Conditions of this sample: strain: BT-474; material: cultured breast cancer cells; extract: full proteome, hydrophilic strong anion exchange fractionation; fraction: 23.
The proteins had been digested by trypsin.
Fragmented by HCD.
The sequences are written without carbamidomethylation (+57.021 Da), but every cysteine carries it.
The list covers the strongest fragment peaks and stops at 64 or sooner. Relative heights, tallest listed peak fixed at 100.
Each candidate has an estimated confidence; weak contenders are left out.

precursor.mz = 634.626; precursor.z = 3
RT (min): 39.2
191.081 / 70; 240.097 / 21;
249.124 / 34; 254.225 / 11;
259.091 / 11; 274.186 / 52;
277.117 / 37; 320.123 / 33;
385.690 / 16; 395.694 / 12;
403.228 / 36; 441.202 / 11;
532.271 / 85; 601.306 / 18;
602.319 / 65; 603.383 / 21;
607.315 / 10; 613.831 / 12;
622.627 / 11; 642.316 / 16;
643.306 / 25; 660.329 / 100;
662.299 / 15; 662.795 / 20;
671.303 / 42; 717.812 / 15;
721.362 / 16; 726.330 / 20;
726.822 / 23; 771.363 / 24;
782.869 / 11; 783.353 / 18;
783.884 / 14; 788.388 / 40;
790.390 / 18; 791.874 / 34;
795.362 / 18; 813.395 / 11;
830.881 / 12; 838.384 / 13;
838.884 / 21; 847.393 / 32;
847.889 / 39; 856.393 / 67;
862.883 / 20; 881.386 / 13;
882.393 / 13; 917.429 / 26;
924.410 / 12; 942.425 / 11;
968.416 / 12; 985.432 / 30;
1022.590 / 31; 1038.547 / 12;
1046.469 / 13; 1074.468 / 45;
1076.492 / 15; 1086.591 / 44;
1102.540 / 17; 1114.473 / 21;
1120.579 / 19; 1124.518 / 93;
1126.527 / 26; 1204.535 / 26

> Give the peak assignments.
660.329: y5
532.271: y4
191.081: b1
856.393: b7
274.186: y2
671.303: y11^2
788.388: y6
847.889: y14-17^2
403.228: y3
791.874: y13^2
320.123: b2
847.393: y14-18^2
985.432: b8
1204.535: y10
917.429: y7
643.306: y5-17
771.363: y6-17
726.822: y12-17^2
1114.473: b9
662.795: y11-17^2
726.330: y12-18^2
783.353: y13-17^2
385.690: y6-18^2
642.316: y5-18
662.299: y11-18^2
1046.469: y8
838.384: b7-18
968.416: b8-17
782.869: y13-18^2
259.091: int(EE)

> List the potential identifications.
1) [Carbamyl]-FELQHGTEEQQEEVR	high

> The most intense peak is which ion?
m/z 660.329 is y5: the last 5 residues (QEEVR), charge 1+.

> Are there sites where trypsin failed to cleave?
No missed cleavages.

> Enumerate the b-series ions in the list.
b1, b2, b7, b8 and b9.

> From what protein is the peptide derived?
Pre-mRNA-processing factor 6 (PRPF6, O94906), residues 884 to 898.